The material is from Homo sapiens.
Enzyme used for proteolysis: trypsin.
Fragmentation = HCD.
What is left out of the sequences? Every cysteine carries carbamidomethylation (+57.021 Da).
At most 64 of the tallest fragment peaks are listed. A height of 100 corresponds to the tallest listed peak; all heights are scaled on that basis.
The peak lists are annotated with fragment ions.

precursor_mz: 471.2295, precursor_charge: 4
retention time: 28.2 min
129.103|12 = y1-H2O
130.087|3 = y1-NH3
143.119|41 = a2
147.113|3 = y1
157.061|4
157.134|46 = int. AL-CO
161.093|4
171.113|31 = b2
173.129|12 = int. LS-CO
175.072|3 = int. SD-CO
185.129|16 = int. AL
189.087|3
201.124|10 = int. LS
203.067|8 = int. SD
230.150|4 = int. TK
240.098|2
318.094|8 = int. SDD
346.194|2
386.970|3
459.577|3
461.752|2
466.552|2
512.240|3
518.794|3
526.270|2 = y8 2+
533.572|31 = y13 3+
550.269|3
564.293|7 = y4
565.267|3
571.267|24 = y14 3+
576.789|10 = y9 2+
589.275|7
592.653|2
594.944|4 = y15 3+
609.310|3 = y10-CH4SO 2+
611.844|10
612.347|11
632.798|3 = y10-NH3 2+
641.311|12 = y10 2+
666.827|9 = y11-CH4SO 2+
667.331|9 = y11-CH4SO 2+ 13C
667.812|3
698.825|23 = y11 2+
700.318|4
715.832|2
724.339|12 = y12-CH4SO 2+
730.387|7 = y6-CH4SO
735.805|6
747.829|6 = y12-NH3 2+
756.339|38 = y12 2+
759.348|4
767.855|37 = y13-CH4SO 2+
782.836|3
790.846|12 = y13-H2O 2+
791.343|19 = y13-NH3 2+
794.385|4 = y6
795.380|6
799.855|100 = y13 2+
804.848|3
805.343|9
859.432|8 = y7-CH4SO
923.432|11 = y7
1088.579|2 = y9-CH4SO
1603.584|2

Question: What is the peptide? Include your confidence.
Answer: VALSDDETKETENM[Oxidation]RK
Reliability: confident

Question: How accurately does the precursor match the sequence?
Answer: Calc. m/z 471.2269, error +5.5 ppm.

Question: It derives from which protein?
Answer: DNA polymerase delta subunit 3 (POLD3, Q15054), residues 304 to 319.

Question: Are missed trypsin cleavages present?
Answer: Yes, 2; the enzyme did not cut after K9 and R15.

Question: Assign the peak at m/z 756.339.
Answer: That's y12 2+ at m/z 756.339, in other words the last 12 residues (DDETKETENMRK), charge 2+.